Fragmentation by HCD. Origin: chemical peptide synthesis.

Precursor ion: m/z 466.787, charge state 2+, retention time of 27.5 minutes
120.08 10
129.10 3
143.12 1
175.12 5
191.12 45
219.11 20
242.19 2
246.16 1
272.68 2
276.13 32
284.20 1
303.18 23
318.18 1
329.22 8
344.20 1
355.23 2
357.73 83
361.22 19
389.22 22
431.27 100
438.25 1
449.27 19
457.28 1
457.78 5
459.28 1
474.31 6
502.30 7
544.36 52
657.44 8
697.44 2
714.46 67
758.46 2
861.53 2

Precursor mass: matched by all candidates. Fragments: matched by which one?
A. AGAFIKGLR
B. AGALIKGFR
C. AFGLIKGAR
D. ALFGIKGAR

C = AFGLIKGAR.

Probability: 99%
Ion assignments: 175.12 is y1+, 246.16 is y2+, 303.18 is y3+, 431.27 is y4+, 544.36 is y5+, 272.68 is y5++, 657.44 is y6+, 329.22 is y6++, 714.46 is y7+, 357.73 is y7++, 861.53 is y8+, 219.11 is b2+, 276.13 is b3+, 389.22 is b4+, 502.30 is b5+, 758.46 is b8+, 697.44 is y7-NH3+, 191.12 is a2+, 361.22 is a4+, 474.31 is a5+, 457.78 is p-H2O++, 242.19 is int IK, 284.20 is int GLI, 318.18 is int FGL, 120.08 is imm. F